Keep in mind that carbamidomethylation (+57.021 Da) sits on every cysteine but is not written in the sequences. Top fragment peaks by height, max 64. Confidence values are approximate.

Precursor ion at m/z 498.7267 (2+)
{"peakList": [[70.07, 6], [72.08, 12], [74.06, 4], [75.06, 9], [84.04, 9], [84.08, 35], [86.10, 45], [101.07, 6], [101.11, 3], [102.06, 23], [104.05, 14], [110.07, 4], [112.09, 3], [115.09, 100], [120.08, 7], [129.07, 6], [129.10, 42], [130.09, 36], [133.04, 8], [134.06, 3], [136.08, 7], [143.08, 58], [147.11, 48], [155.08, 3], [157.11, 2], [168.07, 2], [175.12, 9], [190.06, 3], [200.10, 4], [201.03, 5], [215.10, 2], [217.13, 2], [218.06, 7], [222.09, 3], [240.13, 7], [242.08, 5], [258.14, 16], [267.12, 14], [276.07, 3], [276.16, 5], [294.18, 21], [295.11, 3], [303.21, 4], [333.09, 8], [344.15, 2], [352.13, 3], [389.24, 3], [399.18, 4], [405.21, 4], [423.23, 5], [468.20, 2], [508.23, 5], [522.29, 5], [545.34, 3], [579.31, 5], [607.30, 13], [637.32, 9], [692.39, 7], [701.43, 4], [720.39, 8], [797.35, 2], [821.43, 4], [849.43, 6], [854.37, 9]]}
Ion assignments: 147.11 -> y1, 294.18 -> y2, 423.23 -> y3, 522.29 -> y4, 637.32 -> y5, 797.35 -> y6, 399.18 -> y6²⁺, 854.37 -> y7, 143.08 -> b2, 200.10 -> b3, 129.10 -> y1-H2O, 130.09 -> y1-NH3, 405.21 -> y3-H2O, 115.09 -> a2, 101.07 -> int AG-CO, 129.07 -> int AG, 190.06 -> int GC-CO, 215.10 -> int DV, 218.06 -> int GC, 276.07 -> int CD, 333.09 -> int GCD, 344.15 -> int DVE, 72.08 -> imm(V), 84.04 -> imm(E-H2O), 84.08 -> imm(K-NH3), 101.11 -> imm(K), 102.06 -> imm(E), 120.08 -> imm(F), 133.04 -> imm(C(cam))
Matches:
  AAGCDVEFK 99%
Precursor error: +0.6 ppm; Backbone bonds with an ion: 7 of 8; Protein match: ADP-L-glycero-D-manno-heptose-6-epimerase (hldD, B6EPB6); Residues: 290-298
Probably mixed in: RMYGVLEK [z=2] - 276.16 -> y2, 389.24 -> y3, 508.23 -> b4, 607.30 -> b5, 720.39 -> b6, 849.43 -> b7

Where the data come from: The sample originates from Aliivibrio salmonicida LFI1238. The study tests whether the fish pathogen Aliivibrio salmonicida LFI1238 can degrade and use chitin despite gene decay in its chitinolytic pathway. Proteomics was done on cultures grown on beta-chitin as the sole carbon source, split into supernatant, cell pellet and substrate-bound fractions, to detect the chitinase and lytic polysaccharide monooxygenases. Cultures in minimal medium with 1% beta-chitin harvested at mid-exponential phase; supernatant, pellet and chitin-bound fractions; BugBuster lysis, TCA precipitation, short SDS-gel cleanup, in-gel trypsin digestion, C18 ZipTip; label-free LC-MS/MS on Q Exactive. Experimental condition: strain: LFI1238; medium: minimal medium with 1% beta-chitin as sole carbon source; time: mid-exponential phase. Digestion was done with trypsin. Tandem mass spectra were obtained on Q Exactive by means of HCD fragmentation.